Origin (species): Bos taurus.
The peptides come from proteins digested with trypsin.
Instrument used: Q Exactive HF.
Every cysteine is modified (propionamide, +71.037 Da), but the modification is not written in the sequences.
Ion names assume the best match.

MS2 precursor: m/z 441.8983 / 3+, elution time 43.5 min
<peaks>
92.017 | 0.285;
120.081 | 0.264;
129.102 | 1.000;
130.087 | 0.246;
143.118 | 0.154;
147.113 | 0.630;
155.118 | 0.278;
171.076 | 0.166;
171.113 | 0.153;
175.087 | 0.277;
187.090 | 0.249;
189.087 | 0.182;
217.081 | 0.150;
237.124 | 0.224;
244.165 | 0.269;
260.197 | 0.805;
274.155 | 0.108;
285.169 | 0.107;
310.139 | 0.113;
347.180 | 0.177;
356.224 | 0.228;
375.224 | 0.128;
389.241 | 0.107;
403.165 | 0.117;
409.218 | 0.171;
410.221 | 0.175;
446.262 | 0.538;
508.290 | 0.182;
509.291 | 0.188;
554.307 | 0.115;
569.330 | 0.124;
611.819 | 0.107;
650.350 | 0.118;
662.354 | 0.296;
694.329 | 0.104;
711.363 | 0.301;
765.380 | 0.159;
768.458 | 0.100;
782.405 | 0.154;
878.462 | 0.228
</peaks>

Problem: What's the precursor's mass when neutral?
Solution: 1322.673 Da, found by subtracting 1.00728 from the m/z and multiplying the difference by 3.

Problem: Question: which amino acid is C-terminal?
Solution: Lysine, i.e. K.

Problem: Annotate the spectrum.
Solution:
- imm. F, 120.081
- y1-H2O, 129.102
- y1-NH3, 130.087
- y1, 147.113
- a2, 189.087
- b2, 217.081
- y3, 389.241
- y9(2+), 554.307
- y10(2+), 611.819
- y5, 650.350
- y6, 765.380
- y7, 878.462

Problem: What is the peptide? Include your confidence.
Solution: TDTKLDFNLEK - confident

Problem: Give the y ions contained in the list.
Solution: y1, y3, y5, y6, y7, y9 and y10.

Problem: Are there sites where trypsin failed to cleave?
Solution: The enzyme failed to cut after K4, giving a count of 1.

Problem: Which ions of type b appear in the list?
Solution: b2.

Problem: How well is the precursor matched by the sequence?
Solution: The calculated m/z equals 441.8979; accordingly, the error equals +1.0 ppm.